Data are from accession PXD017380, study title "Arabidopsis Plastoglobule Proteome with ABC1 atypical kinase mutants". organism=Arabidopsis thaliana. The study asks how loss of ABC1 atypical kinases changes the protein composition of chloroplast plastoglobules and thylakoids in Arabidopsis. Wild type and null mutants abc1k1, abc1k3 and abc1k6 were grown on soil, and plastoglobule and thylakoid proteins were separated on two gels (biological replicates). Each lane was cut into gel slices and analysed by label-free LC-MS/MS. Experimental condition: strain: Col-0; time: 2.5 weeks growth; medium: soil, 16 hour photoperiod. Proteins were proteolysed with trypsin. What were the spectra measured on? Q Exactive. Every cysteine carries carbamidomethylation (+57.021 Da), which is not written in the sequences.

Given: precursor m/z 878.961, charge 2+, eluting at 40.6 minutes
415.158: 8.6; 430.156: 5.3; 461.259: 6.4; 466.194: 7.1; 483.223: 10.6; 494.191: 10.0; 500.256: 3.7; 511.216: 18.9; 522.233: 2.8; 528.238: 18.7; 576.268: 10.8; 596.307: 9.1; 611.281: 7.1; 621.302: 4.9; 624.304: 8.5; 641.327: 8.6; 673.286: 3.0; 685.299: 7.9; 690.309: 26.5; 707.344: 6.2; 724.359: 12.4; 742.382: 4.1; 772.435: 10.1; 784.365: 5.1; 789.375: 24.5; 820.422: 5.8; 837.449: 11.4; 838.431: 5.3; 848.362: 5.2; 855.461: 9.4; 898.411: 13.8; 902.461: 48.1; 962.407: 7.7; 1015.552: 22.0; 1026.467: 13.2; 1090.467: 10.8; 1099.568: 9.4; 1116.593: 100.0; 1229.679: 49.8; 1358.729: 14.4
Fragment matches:
internal GNNE	415.158
internal NDAE	430.156
b5-NH3	511.216
b5	528.238
y5	576.268
b6-NH3	624.304
b6	641.327
y6-NH3	673.286
y6	690.309
b7-H2O	724.359
b7	742.382
y7	789.375
b8-H2O	837.449
b8-NH3	838.431
b8	855.461
y8	902.461
y9	1015.552
y10-NH3	1099.568
y10	1116.593
y11	1229.679
y12	1358.729
Candidate sequences:
- IGNNEITILVNDAEKN (confident, 99%)
PTMs: none | Calculated mass: 1755.9003 Da | Intensity explained: 74% | Bond coverage: 8 of 15 | Source protein: ATP synthase epsilon chain, chloroplastic (atpE, P09468) | Residues: 69-84 | Stretches of unproven order: I1-N4, D12-N16